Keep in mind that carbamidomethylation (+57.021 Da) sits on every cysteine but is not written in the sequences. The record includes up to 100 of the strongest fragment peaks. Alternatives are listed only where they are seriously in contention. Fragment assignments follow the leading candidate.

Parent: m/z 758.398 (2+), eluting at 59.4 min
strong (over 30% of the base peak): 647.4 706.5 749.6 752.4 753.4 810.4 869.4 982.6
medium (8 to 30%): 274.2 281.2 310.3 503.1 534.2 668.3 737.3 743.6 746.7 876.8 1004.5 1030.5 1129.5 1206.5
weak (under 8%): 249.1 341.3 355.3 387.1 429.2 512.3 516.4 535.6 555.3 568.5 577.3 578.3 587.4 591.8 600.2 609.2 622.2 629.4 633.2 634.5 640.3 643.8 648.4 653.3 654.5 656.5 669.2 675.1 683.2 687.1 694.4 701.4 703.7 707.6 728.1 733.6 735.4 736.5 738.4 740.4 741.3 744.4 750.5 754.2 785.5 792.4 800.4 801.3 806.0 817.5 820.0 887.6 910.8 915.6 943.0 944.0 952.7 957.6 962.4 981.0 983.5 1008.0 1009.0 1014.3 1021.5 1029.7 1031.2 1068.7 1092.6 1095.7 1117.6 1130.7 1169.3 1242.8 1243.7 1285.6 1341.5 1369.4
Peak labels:
y7	869.4
b5	647.4
y6	706.5
b6	810.4
precursor-H2O²⁺	749.6
y8	982.6
y9	1129.5
b10	1206.5
b4	534.2
y2	310.3
b2	274.2
b3	387.1
y6 iso1	707.6
b5-H2O	629.4
y10	1242.8
y9 iso1	1130.7
b6-H2O	792.4
y8 iso1	983.5
y5	609.2
y10 iso1	1243.7
b5 iso1	648.4
Candidate: SWLFIYPEGIYK
Probability correct: 0.50
Next best: SWLFIYPEGLYK - 0.50
Measured neutral mass: 1514.781 Da

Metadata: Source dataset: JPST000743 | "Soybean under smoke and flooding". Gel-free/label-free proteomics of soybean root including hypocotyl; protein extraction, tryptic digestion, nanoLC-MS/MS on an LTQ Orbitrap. Proteolytic enzyme: trypsin. Data were collected on LTQ Orbitrap. Fragment m/z values are accurate only to about 0.5.